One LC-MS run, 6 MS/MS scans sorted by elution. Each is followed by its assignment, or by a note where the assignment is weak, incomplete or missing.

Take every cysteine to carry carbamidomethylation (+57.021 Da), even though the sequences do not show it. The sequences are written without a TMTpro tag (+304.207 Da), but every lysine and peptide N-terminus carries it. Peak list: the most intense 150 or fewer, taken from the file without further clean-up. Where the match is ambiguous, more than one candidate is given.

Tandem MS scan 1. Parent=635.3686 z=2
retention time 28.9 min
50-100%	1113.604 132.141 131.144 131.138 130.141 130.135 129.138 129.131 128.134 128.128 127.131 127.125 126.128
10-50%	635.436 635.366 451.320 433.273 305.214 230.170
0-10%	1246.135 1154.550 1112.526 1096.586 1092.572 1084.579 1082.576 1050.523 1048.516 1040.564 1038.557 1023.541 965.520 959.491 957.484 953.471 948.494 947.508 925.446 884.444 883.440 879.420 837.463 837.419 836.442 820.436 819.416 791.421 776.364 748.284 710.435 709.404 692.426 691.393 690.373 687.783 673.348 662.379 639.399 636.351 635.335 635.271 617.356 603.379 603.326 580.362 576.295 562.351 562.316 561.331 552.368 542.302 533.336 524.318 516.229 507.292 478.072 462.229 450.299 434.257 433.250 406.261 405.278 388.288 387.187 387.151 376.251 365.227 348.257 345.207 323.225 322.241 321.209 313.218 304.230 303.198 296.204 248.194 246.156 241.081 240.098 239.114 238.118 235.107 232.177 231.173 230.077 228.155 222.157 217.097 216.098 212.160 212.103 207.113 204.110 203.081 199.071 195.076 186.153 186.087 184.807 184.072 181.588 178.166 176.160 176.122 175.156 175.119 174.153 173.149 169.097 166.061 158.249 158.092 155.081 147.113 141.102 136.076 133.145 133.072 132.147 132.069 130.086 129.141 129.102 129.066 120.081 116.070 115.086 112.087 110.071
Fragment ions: none
Match: none found
Neutral mass: 1268.723 Da

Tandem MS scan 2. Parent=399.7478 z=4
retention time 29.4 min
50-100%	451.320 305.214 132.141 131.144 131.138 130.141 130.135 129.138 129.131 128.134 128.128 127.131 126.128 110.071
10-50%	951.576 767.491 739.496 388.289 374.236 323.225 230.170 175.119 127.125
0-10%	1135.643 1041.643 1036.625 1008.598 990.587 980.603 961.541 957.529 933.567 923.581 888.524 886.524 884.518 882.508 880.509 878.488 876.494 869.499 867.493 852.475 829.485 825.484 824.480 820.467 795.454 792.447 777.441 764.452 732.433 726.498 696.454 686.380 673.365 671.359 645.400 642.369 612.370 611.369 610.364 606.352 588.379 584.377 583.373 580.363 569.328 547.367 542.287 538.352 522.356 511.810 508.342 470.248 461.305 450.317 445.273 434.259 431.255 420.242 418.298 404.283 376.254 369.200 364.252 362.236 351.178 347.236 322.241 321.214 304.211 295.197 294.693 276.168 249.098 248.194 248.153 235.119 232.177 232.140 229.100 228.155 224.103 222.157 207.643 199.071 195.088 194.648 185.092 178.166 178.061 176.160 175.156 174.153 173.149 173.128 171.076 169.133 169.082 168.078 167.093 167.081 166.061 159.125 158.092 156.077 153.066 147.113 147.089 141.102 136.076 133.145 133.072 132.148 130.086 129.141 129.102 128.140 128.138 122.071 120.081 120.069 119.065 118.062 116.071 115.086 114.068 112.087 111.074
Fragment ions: none
Match: no peptide assigned
Neutral mass: 1594.962 Da

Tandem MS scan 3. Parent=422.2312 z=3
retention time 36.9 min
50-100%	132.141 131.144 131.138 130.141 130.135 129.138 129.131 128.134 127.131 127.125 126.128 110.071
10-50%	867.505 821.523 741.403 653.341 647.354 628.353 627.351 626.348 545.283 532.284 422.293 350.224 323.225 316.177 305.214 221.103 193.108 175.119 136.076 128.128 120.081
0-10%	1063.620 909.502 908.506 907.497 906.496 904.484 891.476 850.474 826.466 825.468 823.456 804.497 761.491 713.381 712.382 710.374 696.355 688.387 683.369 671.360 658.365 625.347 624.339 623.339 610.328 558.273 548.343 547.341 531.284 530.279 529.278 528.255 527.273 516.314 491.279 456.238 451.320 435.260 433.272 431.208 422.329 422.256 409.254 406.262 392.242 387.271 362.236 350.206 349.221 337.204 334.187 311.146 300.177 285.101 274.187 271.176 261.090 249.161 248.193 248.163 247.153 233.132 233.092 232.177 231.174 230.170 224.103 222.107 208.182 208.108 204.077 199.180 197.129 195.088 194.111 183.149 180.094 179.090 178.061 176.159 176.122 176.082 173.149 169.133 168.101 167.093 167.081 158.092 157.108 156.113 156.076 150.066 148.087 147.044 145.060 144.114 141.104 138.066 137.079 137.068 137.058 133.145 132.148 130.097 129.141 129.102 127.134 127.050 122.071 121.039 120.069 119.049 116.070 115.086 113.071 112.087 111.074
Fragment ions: none
Match: no peptide assigned
Neutral mass: 1263.672 Da

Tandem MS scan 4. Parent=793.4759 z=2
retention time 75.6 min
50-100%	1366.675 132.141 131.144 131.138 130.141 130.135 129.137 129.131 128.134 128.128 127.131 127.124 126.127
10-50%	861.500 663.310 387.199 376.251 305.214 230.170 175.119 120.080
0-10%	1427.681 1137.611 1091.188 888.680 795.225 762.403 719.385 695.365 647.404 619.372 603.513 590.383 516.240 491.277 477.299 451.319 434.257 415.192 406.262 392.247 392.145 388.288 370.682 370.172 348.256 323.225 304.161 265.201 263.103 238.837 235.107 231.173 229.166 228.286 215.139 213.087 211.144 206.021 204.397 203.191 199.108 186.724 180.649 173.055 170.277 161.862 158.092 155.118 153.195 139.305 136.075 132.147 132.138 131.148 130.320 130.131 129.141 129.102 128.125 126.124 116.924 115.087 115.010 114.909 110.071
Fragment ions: none
Match: no confident match
Neutral mass: 1584.937 Da

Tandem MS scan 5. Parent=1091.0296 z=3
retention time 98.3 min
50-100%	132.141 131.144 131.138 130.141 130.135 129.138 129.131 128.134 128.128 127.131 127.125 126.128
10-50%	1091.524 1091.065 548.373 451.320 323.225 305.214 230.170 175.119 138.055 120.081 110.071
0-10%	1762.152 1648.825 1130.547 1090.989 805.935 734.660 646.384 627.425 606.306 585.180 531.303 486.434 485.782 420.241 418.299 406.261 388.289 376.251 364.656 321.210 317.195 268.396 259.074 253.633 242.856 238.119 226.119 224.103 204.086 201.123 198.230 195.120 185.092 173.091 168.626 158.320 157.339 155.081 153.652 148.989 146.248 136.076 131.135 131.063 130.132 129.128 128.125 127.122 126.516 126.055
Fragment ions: none
Match: unidentified
Neutral mass: 3270.067 Da

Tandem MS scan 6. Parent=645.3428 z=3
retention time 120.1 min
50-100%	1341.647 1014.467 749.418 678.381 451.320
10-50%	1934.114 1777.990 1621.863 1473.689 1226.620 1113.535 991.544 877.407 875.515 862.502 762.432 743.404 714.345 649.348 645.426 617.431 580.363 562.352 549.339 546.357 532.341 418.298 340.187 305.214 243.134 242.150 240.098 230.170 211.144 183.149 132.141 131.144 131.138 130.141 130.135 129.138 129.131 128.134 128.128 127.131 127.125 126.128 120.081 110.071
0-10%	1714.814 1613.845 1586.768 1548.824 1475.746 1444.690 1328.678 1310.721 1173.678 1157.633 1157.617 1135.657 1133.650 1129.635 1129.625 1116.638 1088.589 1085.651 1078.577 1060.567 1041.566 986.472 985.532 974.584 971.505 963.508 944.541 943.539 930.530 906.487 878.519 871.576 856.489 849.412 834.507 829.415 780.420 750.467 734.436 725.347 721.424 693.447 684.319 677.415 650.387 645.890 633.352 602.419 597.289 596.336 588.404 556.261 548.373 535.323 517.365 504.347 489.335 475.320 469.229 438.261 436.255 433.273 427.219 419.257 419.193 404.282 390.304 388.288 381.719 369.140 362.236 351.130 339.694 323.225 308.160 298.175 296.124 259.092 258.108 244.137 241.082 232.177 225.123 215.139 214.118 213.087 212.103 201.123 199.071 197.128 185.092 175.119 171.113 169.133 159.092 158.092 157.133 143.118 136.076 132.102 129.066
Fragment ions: reporter = 126.128, reporter = 127.125, reporter = 127.131, reporter = 128.128, reporter = 128.134, reporter = 129.131, reporter = 129.138, reporter = 130.135, reporter = 130.141, reporter = 131.138, reporter = 131.144, reporter = 132.141, y2-H2O = 242.150, y2-NH3 = 243.134, y2-NH3 isotope = 244.137, internal SPL = 298.175, intact tag = 305.214, internal PLE = 340.187, a1 = 390.304, b1 = 418.298, internal LESP = 427.219, internal PLEE = 469.229, b2 = 549.339, internal PLEEQ = 597.289, a3 = 650.387, b3 = 678.381, a4 = 721.424, internal PLEEQQ = 725.347, b4 = 749.418, a5 = 834.507, b5 = 862.502, b6 = 991.544, b7-H2O = 1060.567, b7 = 1078.577, b8-H2O = 1157.617
Match: LMEALESPLEEQQI (prob. 80%)
Neutral mass: 1933.007 Da

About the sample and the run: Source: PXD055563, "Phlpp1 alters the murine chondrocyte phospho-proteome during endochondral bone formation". Biological source: Mus musculus. Conditions of this sample: material: chondrocytes; extract: total protein (unenriched); fraction: 08. Proteins were digested with trypsin. MS used: Orbitrap Fusion Lumos.